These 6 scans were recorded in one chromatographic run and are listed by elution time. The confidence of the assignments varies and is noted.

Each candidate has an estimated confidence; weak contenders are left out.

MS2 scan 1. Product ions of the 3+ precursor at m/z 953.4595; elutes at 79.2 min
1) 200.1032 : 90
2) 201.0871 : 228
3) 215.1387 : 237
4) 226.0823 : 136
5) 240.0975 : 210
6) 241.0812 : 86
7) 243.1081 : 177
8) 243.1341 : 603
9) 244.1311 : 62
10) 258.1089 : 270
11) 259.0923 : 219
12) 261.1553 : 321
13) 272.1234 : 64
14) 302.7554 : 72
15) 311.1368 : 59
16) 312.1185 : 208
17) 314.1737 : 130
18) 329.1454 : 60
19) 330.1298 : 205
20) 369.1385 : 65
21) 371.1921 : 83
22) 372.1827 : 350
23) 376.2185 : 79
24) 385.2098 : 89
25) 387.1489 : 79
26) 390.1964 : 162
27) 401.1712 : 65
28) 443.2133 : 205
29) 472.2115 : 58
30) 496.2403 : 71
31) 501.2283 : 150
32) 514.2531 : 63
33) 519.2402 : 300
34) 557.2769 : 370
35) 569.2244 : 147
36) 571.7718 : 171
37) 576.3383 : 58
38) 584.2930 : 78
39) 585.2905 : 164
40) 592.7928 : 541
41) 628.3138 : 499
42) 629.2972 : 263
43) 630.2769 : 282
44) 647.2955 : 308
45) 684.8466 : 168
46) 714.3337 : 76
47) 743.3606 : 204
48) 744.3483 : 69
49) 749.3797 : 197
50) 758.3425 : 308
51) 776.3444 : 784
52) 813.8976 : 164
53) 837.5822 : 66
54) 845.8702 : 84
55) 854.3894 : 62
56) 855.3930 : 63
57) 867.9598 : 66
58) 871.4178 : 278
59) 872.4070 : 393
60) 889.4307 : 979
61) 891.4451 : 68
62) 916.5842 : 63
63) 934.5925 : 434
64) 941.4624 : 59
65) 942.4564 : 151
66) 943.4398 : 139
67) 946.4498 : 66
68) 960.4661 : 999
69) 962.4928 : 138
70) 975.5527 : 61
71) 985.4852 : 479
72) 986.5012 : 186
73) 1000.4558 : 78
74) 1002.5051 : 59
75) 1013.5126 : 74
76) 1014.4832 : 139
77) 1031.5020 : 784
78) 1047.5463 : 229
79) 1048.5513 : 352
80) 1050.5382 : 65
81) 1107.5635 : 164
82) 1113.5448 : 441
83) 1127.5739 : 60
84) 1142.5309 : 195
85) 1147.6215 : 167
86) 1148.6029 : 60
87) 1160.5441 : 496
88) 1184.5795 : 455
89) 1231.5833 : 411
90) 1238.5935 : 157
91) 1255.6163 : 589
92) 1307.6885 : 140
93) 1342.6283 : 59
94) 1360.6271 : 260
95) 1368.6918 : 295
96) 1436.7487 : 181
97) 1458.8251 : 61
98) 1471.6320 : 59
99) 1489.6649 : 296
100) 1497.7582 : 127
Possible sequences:
1. LEAEK(cm)DELQAALEEAEAALEQEENK: more likely than not
Marked peaks: [(200.1032, "int. QA"), (201.0871, "int. EA"), (215.1387, "a(2)"), (240.0975, "int. EQ-H2O"), (241.0812, "int. EE-H2O"), (243.1341, "b(2)"), (244.1311, "y(2)-NH3"), (258.1089, "int. EQ"), (259.0923, "int. EE"), (261.1553, "y(2)"), (272.1234, "int. AEA"), (312.1185, "int. EAE-H2O"), (314.1737, "b(3)"), (330.1298, "int. EAE"), (369.1385, "int. EQE-H2O"), (371.1921, "int. ELQ"), (372.1827, "y(3)-H2O"), (385.2098, "int. AALE"), (387.1489, "int. EQE"), (390.1964, "y(3)"), (443.2133, "b(4)"), (501.2283, "y(4)-H2O"), (519.2402, "y(4)"), (571.7718, "y(10)-H2O^2"), (629.2972, "y(5)-H2O"), (630.2769, "y(5)-NH3"), (647.2955, "y(5)"), (744.3483, "b(6)"), (758.3425, "y(6)-H2O"), (776.3444, "y(6)"), (871.4178, "y(7)-H2O"), (872.4070, "y(7)-NH3"), (889.4307, "y(7)"), (942.4564, "y(8)-H2O"), (943.4398, "y(8)-NH3"), (960.4661, "y(8)"), (1014.4832, "y(9)-NH3"), (1031.5020, "y(9)"), (1142.5309, "y(10)-H2O"), (1160.5441, "y(10)"), (1231.5833, "y(11)"), (1238.5935, "b(11)-H2O"), (1342.6283, "y(12)-H2O"), (1360.6271, "y(12)"), (1489.6649, "y(13)")]

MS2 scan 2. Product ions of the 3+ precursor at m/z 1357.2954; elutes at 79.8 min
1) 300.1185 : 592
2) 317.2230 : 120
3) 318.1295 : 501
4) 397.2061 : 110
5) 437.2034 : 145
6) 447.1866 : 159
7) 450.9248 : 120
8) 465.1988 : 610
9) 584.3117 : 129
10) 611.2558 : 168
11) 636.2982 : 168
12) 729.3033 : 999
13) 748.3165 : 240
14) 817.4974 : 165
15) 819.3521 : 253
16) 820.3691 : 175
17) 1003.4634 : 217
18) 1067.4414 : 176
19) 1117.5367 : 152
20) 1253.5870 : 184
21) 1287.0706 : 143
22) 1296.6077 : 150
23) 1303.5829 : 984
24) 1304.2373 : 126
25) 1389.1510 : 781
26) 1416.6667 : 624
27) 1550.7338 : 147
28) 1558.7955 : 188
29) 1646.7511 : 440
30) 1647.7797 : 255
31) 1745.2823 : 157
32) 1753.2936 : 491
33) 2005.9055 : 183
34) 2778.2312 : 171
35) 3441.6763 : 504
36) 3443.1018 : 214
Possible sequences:
1. STEFVPDDDTGKPPEFITSPFDMVIGENALAHFEC(cam)R isolated at M+1: highly likely
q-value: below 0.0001
Marked peaks: [(300.1185, "b(3)-H2O"), (318.1295, "b(3)"), (437.2034, "a(4)"), (447.1866, "b(4)-H2O"), (465.1988, "b(4)"), (611.2558, "y(4)"), (748.3165, "y(5)"), (819.3521, "y(6)"), (1003.4634, "y(8)"), (1117.5367, "y(9)"), (1303.5829, "y(11)"), (1389.1510, "y(24)^2"), (1416.6667, "y(12)"), (1646.7511, "y(14)"), (1753.2936, "y(31)^2"), (2005.9055, "y(17)")]

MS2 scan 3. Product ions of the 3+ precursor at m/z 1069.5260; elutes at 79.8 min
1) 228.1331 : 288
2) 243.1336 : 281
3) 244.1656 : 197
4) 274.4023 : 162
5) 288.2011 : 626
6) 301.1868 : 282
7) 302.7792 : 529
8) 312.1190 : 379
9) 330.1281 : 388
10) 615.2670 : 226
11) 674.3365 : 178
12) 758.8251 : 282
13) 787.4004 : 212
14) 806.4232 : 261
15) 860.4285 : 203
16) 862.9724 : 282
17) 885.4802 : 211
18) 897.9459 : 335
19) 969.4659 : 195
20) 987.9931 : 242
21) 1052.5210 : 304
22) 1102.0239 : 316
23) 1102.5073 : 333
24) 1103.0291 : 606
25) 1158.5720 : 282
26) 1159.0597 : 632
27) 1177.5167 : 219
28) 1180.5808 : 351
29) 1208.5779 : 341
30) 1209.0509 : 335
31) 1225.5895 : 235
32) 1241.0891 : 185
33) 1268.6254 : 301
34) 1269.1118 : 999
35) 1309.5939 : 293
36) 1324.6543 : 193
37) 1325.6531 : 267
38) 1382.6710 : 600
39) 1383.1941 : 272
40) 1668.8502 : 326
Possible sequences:
1. EEAINLGYLTEQQFN(deam)DWVRPEQMLGPK: less likely
2. EEAINLGYLTEQQFNDWVRPEQ(deam)MLGPK: less likely
3. EEAINLGYLTEQ(deam)QFNDWVRPEQMLGPK: less likely
4. EEAINLGYLTEQQ(deam)FNDWVRPEQMLGPK: less likely
Localization is not certain.
Marked peaks (first sequence): [(244.1656, "y(2)"), (301.1868, "y(3)"), (312.1190, "b(3)-H2O"), (330.1281, "b(3)"), (1159.0597, "y(19)^2"), (1269.1118, "y(21)^2"), (1325.6531, "y(22)^2"), (1382.6710, "y(23)^2")]

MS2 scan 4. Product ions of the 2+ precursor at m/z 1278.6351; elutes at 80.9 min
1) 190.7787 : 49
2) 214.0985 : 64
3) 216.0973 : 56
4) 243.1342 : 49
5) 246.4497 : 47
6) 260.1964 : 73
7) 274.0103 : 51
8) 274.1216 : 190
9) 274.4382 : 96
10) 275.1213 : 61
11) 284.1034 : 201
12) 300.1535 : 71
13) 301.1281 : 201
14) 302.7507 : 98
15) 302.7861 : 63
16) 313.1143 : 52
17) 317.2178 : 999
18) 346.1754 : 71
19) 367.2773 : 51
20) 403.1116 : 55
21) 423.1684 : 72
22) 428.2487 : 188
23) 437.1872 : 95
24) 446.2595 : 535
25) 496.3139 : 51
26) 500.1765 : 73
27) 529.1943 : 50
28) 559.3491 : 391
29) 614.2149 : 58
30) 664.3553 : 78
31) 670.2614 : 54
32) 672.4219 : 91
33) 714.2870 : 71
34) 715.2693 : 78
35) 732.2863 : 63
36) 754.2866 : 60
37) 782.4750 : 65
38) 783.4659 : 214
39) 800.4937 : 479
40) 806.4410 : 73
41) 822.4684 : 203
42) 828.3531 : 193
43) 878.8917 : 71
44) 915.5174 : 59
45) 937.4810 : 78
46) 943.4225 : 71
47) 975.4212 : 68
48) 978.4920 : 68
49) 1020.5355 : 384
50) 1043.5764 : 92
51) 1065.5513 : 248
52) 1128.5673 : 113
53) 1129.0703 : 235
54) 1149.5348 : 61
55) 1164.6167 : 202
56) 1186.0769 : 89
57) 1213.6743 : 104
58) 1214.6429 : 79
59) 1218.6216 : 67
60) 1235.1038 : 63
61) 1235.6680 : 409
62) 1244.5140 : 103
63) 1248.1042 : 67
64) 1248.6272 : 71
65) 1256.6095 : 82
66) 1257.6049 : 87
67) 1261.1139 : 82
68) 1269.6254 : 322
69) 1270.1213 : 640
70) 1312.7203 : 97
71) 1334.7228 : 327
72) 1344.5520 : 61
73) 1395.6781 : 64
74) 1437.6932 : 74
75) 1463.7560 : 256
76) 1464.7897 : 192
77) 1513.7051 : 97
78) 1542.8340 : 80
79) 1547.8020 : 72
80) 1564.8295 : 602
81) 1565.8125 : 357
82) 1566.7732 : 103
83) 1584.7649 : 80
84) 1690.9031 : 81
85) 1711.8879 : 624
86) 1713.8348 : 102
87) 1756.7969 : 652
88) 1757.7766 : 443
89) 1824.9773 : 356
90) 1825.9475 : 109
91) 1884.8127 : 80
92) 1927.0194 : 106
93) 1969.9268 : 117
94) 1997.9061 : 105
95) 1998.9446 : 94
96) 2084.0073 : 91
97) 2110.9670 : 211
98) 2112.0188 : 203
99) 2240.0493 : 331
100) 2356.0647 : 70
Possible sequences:
1. WNTDNTLFTEVAVQDQLLEGLK and a sodium ion in place of a proton (+21.982 Da), position not fixed by the fragments: highly likely
Marked peaks: [(216.0973, "int. NT"), (243.1342, "int. LE"), (260.1964, "y(2)"), (284.1034, "b(2)-NH3"), (300.1535, "int. EVA"), (301.1281, "b(2)"), (317.2178, "y(3)"), (428.2487, "y(4)-H2O"), (446.2595, "y(4)"), (500.1765, "b(4)-NH3"), (559.3491, "y(5)"), (614.2149, "b(5)-NH3"), (672.4219, "y(6)"), (714.2870, "b(6)-H2O"), (715.2693, "b(6)-NH3"), (732.2863, "b(6)"), (782.4750, "y(7)-H2O"), (783.4659, "y(7)-NH3"), (800.4937, "y(7)"), (828.3531, "b(7)-NH3"), (937.4810, "y(8)"), (975.4212, "b(8)-NH3"), (1020.5355, "y(18)^2"), (1065.5513, "y(9)"), (1128.5673, "y(20)^2"), (1129.0703, "y(20)^2 iso1"), (1164.6167, "y(10)"), (1218.6216, "y(11)-NH3"), (1235.6680, "y(11)"), (1269.6254, "prec-H2O^2"), (1270.1213, "prec-NH3^2"), (1334.7228, "y(12)"), (1463.7560, "y(13)"), (1547.8020, "y(14)-NH3"), (1564.8295, "y(14)"), (1711.8879, "y(15)"), (1756.7969, "b(15)"), (1824.9773, "y(16)"), (1884.8127, "b(16)"), (1969.9268, "a(17)"), (1997.9061, "b(17)"), (2110.9670, "b(18)"), (2240.0493, "b(19)")]

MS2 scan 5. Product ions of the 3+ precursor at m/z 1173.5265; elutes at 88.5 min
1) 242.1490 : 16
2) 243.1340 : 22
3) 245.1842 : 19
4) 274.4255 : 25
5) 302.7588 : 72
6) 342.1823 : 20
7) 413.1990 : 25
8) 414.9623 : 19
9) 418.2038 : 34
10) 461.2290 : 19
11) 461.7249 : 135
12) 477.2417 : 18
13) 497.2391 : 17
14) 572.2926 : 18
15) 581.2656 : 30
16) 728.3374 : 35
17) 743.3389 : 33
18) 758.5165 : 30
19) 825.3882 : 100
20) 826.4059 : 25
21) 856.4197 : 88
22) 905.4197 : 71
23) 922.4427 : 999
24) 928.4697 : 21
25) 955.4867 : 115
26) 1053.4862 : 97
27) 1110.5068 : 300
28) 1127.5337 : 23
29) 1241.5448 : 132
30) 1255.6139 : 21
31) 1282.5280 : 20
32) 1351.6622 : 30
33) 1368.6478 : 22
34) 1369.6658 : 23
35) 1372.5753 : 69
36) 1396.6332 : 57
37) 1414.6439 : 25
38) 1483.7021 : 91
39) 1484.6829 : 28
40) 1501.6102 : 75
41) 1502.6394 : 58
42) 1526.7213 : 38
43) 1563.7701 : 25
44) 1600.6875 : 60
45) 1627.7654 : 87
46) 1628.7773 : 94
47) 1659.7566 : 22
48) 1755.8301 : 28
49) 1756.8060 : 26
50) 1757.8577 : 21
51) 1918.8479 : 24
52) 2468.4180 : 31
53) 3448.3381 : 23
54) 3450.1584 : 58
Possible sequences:
1. EIEHYALVGDQ(deam)LDWTFVEMMGMPPFYNER: more likely than not
2. EIEHYALVGDQLDWTFVEMMGMPPFYNER isolated at M+1: less likely
A deamidated peptide is hard to tell from a heavier isotope of the unmodified one.
Marked peaks (first sequence): [(243.1340, "b(2)"), (342.1823, "int. PPF"), (413.1990, "y(6)^2"), (418.2038, "y(3)"), (461.7249, "y(7)^2"), (581.2656, "y(4)"), (728.3374, "y(5)"), (743.3389, "b(6)"), (825.3882, "y(6)"), (856.4197, "b(7)"), (905.4197, "y(7)-NH3"), (922.4427, "y(7)"), (955.4867, "b(8)"), (1053.4862, "y(8)"), (1110.5068, "y(9)"), (1127.5337, "b(10)"), (1241.5448, "y(10)"), (1351.6622, "b(12)-H2O"), (1369.6658, "b(12)"), (1372.5753, "y(11)"), (1484.6829, "b(13)"), (1501.6102, "y(12)"), (1600.6875, "y(13)")]

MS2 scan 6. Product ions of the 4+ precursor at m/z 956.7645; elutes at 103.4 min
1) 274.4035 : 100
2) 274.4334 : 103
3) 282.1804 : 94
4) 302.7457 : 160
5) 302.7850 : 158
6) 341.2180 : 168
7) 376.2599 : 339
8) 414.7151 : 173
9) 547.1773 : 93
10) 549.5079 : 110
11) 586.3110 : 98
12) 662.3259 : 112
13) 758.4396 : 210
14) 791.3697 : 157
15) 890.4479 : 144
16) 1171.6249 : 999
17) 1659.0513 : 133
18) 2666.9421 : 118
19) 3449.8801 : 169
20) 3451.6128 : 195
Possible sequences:
1. LNIISNLDC(cam)VNDVIGIQQLSQSLLPAIVELAEDSK isolated at M+2: about even
Marked peaks: [(282.1804, "int. LPA"), (341.2180, "b(3)"), (586.3110, "y(11)^2"), (662.3259, "y(6)"), (791.3697, "y(7)"), (890.4479, "y(8)"), (1171.6249, "y(11)")]

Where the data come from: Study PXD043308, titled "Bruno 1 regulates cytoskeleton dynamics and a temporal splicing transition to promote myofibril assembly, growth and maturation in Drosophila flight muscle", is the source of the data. Sample organism: Drosophila melanogaster. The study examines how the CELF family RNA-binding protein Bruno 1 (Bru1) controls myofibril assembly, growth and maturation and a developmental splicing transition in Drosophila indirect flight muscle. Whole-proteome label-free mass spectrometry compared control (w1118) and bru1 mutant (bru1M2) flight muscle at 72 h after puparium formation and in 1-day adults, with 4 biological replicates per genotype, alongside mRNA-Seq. The sample: material: flight muscle. Digestion protease: trypsin. Setup: Q Exactive HF, HCD.